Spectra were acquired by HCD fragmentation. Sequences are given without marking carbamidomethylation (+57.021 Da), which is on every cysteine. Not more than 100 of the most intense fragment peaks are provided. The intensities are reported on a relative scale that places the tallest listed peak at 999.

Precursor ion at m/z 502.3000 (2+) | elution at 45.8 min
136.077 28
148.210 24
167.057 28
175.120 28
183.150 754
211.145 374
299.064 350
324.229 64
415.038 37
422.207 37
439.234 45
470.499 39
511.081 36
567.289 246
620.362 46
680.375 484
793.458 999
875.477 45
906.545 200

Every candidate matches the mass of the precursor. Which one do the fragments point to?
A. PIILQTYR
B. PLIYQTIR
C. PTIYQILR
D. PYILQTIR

PIILQTYR, choice A. Ion matches (b and y): 8 for A, 6 for B, 2 for C and 2 for D.

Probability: 99%
Marked peaks:
* 175.120 = y1
* 439.234 = y3
* 567.289 = y4
* 680.375 = y5
* 793.458 = y6
* 906.545 = y7
* 211.145 = b2
* 324.229 = b3
* 422.207 = y3-NH3
* 183.150 = a2
* 136.077 = immonium Y